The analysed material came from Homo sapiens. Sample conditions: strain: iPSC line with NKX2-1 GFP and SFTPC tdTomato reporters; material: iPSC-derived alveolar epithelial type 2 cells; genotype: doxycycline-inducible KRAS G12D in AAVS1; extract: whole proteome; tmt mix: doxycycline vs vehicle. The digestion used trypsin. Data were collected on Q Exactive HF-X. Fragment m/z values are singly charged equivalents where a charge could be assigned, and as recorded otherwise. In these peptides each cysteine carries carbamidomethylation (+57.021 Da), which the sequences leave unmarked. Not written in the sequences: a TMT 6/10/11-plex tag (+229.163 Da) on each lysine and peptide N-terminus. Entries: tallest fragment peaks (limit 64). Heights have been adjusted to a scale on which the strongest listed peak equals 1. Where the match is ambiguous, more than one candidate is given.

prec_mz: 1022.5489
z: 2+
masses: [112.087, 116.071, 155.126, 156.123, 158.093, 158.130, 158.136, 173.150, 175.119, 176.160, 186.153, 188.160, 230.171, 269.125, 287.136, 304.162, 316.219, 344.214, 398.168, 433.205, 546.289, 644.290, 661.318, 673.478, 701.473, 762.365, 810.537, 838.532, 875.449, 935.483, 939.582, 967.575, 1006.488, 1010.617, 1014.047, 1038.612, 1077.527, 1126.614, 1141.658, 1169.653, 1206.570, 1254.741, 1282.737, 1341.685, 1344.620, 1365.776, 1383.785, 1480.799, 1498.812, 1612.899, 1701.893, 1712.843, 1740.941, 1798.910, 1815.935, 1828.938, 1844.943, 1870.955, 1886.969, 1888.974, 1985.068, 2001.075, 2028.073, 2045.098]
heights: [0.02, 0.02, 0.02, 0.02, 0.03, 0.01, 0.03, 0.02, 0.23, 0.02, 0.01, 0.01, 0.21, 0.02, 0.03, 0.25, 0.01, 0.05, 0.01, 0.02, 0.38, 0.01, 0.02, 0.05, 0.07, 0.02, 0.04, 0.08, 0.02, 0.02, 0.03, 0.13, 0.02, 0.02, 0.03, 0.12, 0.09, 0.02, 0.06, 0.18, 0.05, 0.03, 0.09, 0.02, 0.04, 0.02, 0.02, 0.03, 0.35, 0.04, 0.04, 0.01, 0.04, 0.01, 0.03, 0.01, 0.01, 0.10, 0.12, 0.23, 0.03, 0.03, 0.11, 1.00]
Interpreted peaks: 112.087 (imm. R-NH3); 158.093 (y1-NH3); 175.119 (y1); 230.171 (intact tag); 287.136 (y2-NH3); 304.162 (y2); 316.219 (a1); 344.214 (b1); 433.205 (y3); 546.289 (y4); 644.290 (y5-NH3); 661.318 (y5); 673.478 (a2); 701.473 (b2); 762.365 (y6); 810.537 (a3); 838.532 (b3); 875.449 (y7); 939.582 (a4); 967.575 (b4); 1006.488 (y8); 1010.617 (a5); 1014.047 (parent-NH3^2); 1038.612 (b5); 1077.527 (y9); 1141.658 (a6); 1169.653 (b6); 1206.570 (y10); 1254.741 (a7); 1282.737 (b7); 1365.776 (b8-H2O); 1383.785 (b8); 1480.799 (b9-H2O); 1498.812 (b9); 1740.941 (b11)
Peptide call: NKHEAMITDLEER
Confidence: near certain, 99%
Modifications: only the fixed ones
Molecular formula: C81[13C]8H148N22[15N]2O28S
Precursor mass error: +0.4 ppm
Share of listed intensity explained: 58%
Cleavages seen: 12 of 12
Protein match: Myosin-9 (MYH9, P35579)
Position in protein: 1023-1035
Organism: Homo sapiens
Neutral mass: 2043.083 Da